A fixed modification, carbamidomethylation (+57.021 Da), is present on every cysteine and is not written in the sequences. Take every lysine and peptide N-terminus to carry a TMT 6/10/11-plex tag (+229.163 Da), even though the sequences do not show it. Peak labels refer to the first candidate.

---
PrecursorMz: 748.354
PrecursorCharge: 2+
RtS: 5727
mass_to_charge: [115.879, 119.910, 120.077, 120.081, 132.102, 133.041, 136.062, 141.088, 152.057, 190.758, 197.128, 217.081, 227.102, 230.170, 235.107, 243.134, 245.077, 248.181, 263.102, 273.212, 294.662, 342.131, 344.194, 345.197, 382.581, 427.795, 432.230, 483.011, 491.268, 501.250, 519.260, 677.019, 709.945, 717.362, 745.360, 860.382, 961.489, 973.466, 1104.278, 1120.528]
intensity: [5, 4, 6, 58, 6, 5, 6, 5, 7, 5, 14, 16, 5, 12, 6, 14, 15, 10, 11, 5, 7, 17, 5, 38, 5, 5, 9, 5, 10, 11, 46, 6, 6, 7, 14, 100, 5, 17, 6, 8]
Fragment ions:
| m/z | ion |
|---|---|
| 132.102 | y1 +I |
| 345.197 | b1 +N[Deamidated] |
| 432.230 | b2 +S |
| 519.260 | b3 +S |
| 745.360 | b5 +PE |
| 860.382 | b6 +D |
| 973.466 | b7 +L |
| 1120.528 | b8 +F |
| 243.134 | y2-H2O |
| 501.250 | b3-H2O |
| 491.268 | a3 |
| 717.362 | a5 |
| 217.081 | int ED-CO |
| 227.102 | int PE |
| 235.107 | int FD-CO |
| 245.077 | int ED |
| 263.102 | int FD |
| 342.131 | int PED |
| 120.081 | immonium F |
| 230.170 | intact tag |
Likeliest peptide: N[Deamidated]SSPEDLFDEI
How sure: 99%
Formula: C62[13C]4H99N12[15N]O26; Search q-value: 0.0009; Organism: Homo sapiens; Measured neutral mass: 1494.693 Da; Order not shown by the fragments: P4-E5, D9-E10

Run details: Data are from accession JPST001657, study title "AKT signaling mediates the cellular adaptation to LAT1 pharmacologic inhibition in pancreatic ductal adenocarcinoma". The sample was prepared from Homo sapiens. Proteins were subjected to digestion with trypsin. Which instrument? Q Exactive.